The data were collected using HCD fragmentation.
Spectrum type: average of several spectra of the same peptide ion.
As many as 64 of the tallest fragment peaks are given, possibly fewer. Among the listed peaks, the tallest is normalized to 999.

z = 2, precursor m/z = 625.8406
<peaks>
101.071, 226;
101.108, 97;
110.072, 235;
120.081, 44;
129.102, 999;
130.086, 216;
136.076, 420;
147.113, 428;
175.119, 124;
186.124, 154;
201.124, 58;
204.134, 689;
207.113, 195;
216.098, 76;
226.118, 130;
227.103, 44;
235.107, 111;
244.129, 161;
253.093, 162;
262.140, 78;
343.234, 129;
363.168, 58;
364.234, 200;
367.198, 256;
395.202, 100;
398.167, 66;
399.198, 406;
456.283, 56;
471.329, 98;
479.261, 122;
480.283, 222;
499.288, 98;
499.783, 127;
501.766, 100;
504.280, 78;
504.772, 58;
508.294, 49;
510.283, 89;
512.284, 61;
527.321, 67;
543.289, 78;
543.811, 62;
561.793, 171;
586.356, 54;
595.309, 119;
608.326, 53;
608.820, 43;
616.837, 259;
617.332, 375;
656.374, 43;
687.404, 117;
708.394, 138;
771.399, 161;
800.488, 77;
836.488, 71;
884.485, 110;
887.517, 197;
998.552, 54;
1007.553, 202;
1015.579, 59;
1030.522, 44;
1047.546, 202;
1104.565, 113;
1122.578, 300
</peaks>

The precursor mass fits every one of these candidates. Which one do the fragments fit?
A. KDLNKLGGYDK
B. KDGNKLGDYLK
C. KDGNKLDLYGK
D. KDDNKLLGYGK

C, which is KDGNKLDLYGK. b and y ions matched: 8 for A, 12 for B, 18 for C and 11 for D.

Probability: 99%
What each peak is:
101.108	a1
129.102	y1-H2O
130.086	y1-NH3
136.076	immonium Y
147.113	y1
186.124	y2-H2O
204.134	y2
226.118	b2-H2O
227.103	b2-NH3
244.129	b2
367.198	y3
398.167	b4-NH3
480.283	y4
504.280	y9^2
543.289	b5
561.793	y10^2
595.309	y5
616.837	p-H2O^2
617.332	p-NH3^2
656.374	b6
708.394	y6
771.399	b7
836.488	y7
884.485	b8
1007.553	y9
1030.522	b9-NH3
1047.546	b9
1104.565	b10
1122.578	y10